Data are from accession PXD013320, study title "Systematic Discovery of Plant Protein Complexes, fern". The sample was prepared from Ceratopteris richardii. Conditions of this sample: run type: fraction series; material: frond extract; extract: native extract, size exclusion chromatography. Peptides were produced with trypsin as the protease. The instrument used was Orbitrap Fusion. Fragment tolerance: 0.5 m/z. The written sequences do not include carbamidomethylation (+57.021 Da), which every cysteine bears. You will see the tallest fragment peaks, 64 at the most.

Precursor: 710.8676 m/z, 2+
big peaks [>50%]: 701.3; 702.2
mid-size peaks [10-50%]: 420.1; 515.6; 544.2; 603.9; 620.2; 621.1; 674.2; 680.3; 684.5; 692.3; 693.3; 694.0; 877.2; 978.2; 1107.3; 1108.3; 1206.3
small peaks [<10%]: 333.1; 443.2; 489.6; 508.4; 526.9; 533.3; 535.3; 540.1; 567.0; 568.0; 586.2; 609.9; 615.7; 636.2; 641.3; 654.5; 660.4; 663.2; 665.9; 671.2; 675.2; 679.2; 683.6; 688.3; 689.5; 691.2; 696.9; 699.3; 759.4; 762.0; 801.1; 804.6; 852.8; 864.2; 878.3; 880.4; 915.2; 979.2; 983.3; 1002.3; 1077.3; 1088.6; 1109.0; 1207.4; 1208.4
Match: ITVETQESLSSAR
Conf.: 99%
Modifications: none; Calculated monoisotopic mass: 1419.7205 Da; Bond coverage: 8 of 12; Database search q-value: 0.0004; Protein: NADH:flavin oxidoreductase/NADH oxidase N-terminal domain-containing protein (KP509_11G058000, A0A8T2TVV0); Protein positions: 295-307; Precursor neutral mass: 1419.721 Da; Residues whose order the peaks leave open: I1-T2, Q6-E7, S11-R13
Marked peaks:
- y3, 333.1
- y4, 420.1
- y9++, 489.6
- y5, 533.3
- b5, 544.2
- y11++, 603.9
- y6, 620.2
- b7, 801.1
- y8, 877.2
- y8 13C, 878.3
- y9, 978.2
- y9 13C, 979.2
- b9-H2O, 983.3
- y10, 1107.3
- y10 13C, 1108.3
- y11, 1206.3
- y11 13C, 1207.4